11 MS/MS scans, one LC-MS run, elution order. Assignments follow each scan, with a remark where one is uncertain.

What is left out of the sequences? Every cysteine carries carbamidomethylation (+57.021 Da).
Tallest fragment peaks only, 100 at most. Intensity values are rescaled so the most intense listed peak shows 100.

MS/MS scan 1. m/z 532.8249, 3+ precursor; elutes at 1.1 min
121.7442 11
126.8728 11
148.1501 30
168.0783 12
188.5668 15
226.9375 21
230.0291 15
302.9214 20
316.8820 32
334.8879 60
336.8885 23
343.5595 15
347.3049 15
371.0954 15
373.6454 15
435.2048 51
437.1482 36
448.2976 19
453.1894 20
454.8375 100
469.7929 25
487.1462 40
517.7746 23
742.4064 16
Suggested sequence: unknown

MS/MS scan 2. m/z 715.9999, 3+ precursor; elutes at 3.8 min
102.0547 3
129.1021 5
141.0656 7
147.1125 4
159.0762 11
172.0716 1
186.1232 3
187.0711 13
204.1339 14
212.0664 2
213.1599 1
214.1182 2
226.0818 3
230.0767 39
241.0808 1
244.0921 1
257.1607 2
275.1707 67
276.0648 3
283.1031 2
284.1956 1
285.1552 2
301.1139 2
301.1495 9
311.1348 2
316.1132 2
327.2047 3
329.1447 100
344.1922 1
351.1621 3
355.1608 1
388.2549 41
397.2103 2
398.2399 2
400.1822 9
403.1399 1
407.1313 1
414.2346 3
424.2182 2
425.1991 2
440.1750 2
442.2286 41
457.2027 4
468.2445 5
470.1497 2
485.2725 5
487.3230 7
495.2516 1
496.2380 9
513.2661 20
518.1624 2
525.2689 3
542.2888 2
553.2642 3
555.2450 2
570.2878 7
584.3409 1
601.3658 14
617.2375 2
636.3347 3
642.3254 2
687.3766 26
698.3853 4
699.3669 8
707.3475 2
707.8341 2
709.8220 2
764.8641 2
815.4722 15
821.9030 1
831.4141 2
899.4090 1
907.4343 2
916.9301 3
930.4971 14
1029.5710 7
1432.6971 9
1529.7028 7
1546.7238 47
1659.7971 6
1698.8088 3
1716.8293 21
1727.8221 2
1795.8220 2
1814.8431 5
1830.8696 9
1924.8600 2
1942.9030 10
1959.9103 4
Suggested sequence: unidentified

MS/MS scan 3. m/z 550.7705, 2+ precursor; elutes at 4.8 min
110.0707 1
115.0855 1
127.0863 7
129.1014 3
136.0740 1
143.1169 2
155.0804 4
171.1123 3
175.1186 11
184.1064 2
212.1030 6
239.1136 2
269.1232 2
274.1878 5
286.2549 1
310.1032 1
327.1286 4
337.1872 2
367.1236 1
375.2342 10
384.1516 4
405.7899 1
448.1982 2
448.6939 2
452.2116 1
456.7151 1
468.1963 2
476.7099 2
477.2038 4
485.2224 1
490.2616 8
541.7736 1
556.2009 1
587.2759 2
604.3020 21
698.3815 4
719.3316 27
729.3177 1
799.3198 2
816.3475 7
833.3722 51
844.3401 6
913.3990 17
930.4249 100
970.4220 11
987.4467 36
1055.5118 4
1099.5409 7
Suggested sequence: LGPNDNDTVR, 99%
Order not shown by the fragments: none
Peak annotations:
ion	m/z
internal GP-CO	127.0863
a2	143.1169
internal GP	155.0804
b2	171.1123
y1	175.1186
internal PN-CO	184.1064
internal PN	212.1030
internal GPN	269.1232
y2	274.1878
internal PND	327.1286
y3	375.2342
internal GPND	384.1516
y8-H2O^2+	456.7151
y9-H2O^2+	485.2224
y4	490.2616
internal PNDND	556.2009
y5-NH3	587.2759
y5	604.3020
y6	719.3316
y7-NH3	816.3475
y7	833.3722
y8-NH3	913.3990
y8	930.4249
y9-NH3	970.4220
y9	987.4467

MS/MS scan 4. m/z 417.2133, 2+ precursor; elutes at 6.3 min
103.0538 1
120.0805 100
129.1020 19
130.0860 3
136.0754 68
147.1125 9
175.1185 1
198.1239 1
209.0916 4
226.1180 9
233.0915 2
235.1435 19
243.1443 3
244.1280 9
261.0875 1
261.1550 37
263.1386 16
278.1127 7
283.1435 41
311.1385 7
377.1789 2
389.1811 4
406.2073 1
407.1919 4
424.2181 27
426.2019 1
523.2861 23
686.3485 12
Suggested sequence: no reliable match

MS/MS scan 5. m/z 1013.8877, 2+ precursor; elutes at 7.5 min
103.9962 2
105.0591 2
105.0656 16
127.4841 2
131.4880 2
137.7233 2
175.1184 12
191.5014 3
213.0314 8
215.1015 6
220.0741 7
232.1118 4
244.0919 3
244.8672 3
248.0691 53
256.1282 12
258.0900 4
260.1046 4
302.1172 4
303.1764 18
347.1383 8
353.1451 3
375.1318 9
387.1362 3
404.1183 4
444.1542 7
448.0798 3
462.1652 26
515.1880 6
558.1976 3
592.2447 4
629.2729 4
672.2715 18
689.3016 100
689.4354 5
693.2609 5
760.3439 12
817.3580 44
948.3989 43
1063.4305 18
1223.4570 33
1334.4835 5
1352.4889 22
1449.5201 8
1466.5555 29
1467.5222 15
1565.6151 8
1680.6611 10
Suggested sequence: SCVDVNECDMGAPCEQR, 99%
Order not shown by the fragments: S1-C2, C14-E15
Peak annotations:
ion	m/z
y1	175.1184
internal VD	215.1015
a2	220.0741
internal CV-CO	232.1118
internal NE	244.0919
b2	248.0691
internal PC	258.0900
internal CV	260.1046
y2	303.1764
b3	347.1383
internal CVD	375.1318
b4-H2O	444.1542
b4	462.1652
internal PCEQ	515.1880
y4	592.2447
y5-NH3	672.2715
y5	689.3016
y6	760.3439
y7	817.3580
y8	948.3989
y9	1063.4305
y10	1223.4570
y11-H2O	1334.4835
y11	1352.4889
y12-NH3	1449.5201
y12	1466.5555
y13	1565.6151
y14	1680.6611

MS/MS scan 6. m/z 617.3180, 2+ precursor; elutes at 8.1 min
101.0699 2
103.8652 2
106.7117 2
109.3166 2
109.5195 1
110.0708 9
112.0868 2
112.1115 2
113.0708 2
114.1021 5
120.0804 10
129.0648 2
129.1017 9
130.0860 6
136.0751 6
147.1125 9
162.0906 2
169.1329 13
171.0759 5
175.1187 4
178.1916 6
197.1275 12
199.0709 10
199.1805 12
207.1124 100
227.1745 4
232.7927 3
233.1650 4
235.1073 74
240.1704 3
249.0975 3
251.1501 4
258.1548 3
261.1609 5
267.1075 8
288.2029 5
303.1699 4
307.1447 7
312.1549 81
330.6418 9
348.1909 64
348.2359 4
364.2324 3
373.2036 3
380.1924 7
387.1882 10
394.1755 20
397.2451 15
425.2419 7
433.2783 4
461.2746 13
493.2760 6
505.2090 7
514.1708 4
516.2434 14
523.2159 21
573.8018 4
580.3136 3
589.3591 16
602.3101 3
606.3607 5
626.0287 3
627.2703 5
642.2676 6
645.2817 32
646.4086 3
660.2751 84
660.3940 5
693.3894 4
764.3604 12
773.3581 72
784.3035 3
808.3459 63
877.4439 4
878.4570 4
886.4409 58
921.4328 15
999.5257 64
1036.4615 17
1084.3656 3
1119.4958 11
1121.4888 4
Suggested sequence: SFLLIHESCK, 99%
Order not shown by the fragments: none
Peak annotations:
ion	m/z
H immonium	110.0708
F immonium	120.0804
y1-H2O	129.1017
y1-NH3	130.0860
y1	147.1125
internal LL-CO	199.1805
a2	207.1124
internal LL	227.1745
internal FL-CO	233.1650
b2	235.1073
internal HE-H2O	249.0975
internal IH	251.1501
internal FL	261.1609
internal HE	267.1075
y2	307.1447
y5^2+	330.6418
b3	348.1909
internal LIH	364.2324
internal IHE	380.1924
y3	394.1755
a4	433.2783
b4	461.2746
internal LIHE	493.2760
y4-H2O	505.2090
internal HESC	514.1708
y4	523.2159
y9^2+	573.8018
y5-H2O	642.2676
y5	660.2751
y6	773.3581
y7	886.4409
y8	999.5257

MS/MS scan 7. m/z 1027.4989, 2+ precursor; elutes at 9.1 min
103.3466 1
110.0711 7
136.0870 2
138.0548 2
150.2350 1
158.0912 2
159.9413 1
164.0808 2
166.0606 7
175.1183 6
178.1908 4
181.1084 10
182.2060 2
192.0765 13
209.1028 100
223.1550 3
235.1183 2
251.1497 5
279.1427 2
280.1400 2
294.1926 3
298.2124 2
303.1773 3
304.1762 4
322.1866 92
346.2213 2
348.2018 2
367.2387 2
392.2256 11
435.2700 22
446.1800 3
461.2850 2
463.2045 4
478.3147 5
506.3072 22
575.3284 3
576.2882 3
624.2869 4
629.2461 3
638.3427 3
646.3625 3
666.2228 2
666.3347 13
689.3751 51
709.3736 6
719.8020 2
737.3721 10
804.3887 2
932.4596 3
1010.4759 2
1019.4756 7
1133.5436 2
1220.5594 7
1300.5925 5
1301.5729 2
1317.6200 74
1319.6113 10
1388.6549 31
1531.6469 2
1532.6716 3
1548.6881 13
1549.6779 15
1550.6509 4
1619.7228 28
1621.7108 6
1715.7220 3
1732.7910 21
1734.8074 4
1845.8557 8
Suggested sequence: AHILACAPSNSGADLLCQR, 99%
Order not shown by the fragments: A1-H2, N10-S11, G12-D14
Peak annotations:
ion	m/z
H immonium	110.0711
y1-NH3	158.0912
y1	175.1183
a2	181.1084
b2	209.1028
internal HI-CO	223.1550
internal HI	251.1497
a3	294.1926
internal ILA	298.2124
y2	303.1773
b3-H2O	304.1762
b3	322.1866
b4	435.2700
y3-NH3	446.1800
y3	463.2045
a5	478.3147
b5	506.3072
y4	576.2882
a6	638.3427
b6	666.3347
y5	689.3751
b7	737.3721
y8	932.4596
y10	1133.5436
y11	1220.5594
y12-NH3	1300.5925
y12	1317.6200
y13	1388.6549
y14-NH3	1531.6469
y14	1548.6881
y15	1619.7228
y16	1732.7910
b17-NH3	1734.8074

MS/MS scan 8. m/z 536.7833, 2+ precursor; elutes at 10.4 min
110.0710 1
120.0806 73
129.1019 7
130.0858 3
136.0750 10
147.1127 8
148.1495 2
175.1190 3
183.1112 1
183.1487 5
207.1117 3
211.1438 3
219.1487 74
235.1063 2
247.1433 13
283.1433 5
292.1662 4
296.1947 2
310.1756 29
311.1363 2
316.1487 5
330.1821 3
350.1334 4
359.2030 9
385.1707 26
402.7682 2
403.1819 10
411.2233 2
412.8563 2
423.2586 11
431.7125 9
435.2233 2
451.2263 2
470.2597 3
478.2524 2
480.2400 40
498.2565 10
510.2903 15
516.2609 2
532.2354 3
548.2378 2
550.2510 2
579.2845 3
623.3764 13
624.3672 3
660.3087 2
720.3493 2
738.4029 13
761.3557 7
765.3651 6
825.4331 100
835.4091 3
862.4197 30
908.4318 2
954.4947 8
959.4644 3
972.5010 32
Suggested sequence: IPPWQFER, 99%
Order not shown by the fragments: F6-E7
Peak annotations:
ion	m/z
F immonium	120.0806
y1	175.1190
a2	183.1487
b2	211.1438
y6^2+	431.7125
y3	451.2263
y7^2+	480.2400
y4	579.2845
y5	765.3651
y6	862.4197
y7	959.4644

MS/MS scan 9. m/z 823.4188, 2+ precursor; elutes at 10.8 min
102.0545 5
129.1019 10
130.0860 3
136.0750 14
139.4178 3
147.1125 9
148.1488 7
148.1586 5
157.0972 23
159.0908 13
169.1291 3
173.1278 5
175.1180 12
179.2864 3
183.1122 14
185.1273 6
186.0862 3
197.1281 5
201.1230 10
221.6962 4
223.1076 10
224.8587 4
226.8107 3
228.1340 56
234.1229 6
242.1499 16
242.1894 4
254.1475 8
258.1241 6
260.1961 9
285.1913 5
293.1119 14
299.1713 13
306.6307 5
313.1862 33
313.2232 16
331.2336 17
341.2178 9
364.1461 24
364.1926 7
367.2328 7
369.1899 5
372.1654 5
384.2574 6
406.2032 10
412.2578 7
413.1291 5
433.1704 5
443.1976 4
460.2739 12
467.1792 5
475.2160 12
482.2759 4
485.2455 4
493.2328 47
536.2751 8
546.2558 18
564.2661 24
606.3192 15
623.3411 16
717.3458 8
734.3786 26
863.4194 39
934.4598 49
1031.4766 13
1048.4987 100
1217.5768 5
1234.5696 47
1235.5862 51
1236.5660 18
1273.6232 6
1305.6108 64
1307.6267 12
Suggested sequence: VGALAWNAEQLSSGSR, 99%
Order not shown by the fragments: V1-G2, S13-S15
Peak annotations:
ion	m/z
E immonium	102.0545
a2	129.1019
b2	157.0972
W immonium	159.0908
internal LS-CO	173.1278
y1	175.1180
internal LS-H2O	183.1122
internal AL	185.1273
internal NA	186.0862
internal LS	201.1230
b3	228.1340
internal QL	242.1499
internal AW	258.1241
internal GALA	313.1862
a4	313.2232
b4	341.2178
internal AWN	372.1654
a5	384.2574
y4	406.2032
b5	412.2578
y5	493.2328
y6	606.3192
y7-NH3	717.3458
y7	734.3786
y8	863.4194
y9	934.4598
y10-NH3	1031.4766
y10	1048.4987
y11	1234.5696
y12	1305.6108

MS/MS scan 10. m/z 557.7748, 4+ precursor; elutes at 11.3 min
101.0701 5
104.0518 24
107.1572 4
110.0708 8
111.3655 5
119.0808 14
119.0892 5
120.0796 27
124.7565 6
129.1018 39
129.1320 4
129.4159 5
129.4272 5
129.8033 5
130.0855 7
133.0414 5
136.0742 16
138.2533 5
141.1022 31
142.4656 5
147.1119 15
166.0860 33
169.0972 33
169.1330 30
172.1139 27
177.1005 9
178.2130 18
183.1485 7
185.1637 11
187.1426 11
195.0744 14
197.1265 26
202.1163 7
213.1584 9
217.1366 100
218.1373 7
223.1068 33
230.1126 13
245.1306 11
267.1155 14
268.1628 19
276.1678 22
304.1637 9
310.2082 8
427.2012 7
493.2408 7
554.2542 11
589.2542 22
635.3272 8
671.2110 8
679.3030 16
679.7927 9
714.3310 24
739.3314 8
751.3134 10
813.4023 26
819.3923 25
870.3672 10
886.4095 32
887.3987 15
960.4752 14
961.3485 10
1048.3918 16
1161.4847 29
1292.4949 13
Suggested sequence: no reliable match

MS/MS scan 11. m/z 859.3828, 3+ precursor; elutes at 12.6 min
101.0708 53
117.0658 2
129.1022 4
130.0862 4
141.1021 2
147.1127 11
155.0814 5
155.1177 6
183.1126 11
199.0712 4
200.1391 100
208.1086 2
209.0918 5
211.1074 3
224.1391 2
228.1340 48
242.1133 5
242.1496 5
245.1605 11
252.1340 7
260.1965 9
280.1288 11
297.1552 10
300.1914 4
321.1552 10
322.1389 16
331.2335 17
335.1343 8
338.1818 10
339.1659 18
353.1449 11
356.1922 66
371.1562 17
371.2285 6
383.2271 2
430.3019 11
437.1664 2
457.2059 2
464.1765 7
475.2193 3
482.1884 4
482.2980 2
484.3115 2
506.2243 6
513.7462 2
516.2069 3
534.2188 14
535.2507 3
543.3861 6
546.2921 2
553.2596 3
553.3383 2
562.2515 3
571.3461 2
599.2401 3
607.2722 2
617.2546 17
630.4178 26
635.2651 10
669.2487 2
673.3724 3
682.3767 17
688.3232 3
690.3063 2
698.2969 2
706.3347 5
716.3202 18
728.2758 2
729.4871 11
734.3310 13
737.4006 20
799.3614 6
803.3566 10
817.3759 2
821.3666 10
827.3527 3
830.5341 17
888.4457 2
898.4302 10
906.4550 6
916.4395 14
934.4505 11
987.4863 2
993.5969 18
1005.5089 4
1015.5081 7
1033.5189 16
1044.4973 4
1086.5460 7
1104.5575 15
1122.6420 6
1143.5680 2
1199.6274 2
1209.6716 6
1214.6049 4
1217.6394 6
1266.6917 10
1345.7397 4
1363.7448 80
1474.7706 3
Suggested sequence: none found

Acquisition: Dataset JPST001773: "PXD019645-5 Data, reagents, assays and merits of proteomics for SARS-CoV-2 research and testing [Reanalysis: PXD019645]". Enzyme: trypsin. Which instrument? Orbitrap Fusion Lumos.